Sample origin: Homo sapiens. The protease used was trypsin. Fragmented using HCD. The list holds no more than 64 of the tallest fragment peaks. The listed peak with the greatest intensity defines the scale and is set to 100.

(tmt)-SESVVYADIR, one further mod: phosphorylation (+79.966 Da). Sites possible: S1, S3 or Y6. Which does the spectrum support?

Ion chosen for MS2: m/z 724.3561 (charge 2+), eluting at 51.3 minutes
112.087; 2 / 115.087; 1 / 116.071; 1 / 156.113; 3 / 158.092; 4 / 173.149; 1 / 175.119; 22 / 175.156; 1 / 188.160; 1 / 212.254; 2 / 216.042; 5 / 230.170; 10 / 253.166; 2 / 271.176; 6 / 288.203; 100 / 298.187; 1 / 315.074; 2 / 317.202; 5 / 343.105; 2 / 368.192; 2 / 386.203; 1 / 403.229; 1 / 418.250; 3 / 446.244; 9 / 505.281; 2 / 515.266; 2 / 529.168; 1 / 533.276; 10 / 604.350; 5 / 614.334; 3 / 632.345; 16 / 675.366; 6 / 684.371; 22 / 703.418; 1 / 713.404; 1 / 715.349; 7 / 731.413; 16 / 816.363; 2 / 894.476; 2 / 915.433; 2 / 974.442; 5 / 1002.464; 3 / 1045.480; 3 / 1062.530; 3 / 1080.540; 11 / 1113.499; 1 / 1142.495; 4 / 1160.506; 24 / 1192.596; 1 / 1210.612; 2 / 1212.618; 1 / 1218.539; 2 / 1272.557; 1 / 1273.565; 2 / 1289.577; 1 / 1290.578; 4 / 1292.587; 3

Ion evidence (b3+ at 533.276, b4+ at 632.345 and b5+ at 731.413) fits Y6, not S3. A modification at Y6 accounts for b3+ at 533.276, b4+ at 632.345 and b5+ at 731.413, whereas one at S1 does not. The site is Y6, and the peptide is written (tmt)-SESVVY(ph)ADIR.

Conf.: secure, 99%
Ion assignments:
175.119 → y1+
288.203 → y2+
403.229 → y3+
816.363 → y6+
915.433 → y7+
1002.464 → y8+
317.202 → b1+
446.244 → b2+
533.276 → b3+
632.345 → b4+
731.413 → b5+
974.442 → b6+
1045.480 → b7+
1160.506 → b8+
158.092 → y1-NH3+
271.176 → y2-NH3+
386.203 → y3-NH3+
1113.499 → y9-H2O+
515.266 → b3-H2O+
614.334 → b4-H2O+
713.404 → b5-H2O+
1142.495 → b8-H2O+
418.250 → a2+
505.281 → a3+
604.350 → a4+
703.418 → a5+
675.366 → p-H3PO4++
715.349 → p-H2O++
315.074 → internal Y(ph)A
343.105 → internal VY(ph)
529.168 → internal VY(ph)AD
112.087 → imm. R-NH3
216.042 → imm. Y(ph)
230.170 → whole tag